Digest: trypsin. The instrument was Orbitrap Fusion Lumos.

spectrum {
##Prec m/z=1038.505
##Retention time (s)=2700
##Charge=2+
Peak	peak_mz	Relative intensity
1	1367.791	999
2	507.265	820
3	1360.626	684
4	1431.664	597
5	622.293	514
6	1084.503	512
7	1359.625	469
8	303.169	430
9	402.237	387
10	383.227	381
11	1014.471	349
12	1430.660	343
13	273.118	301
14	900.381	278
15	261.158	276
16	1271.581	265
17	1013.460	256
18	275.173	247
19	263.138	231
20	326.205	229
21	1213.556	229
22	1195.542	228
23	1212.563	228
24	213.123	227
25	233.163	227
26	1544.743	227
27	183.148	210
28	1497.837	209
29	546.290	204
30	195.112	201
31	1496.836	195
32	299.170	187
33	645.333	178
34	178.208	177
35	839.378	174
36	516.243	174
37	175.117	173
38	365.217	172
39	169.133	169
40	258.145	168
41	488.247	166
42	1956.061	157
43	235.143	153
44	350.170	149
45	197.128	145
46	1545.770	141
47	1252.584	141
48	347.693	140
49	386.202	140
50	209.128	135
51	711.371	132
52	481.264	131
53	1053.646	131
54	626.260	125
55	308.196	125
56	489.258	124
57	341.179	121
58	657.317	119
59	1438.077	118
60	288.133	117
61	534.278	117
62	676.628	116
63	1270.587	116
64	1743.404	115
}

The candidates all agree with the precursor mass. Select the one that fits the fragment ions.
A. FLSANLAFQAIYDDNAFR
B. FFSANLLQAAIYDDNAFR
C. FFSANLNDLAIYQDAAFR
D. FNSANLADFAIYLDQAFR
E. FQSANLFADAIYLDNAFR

FLSANLAFQAIYDDNAFR, choice A. For the b and y ions, the match counts are 10 for A, 6 for B, 1 for C, 1 for D and 3 for E.

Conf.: very strong, 99%
Explained peaks: y1 +R at 175.117 | y4 +NAF at 507.265 | y5 +D at 622.293 | y7 +YD at 900.381 | y8 +I at 1013.460 | y9 +A at 1084.503 | y10 +Q at 1212.563 | y11 +F at 1359.625 | y12 +A at 1430.660 | b2 +FL at 261.158 | y4-18 at 489.258 | y10-17 at 1195.542 | b5-17 at 516.243 | a2 at 233.163 | int. SAN at 273.118 | int. ANL at 299.170 | int. LSAN at 386.202 | y11+i at 1360.626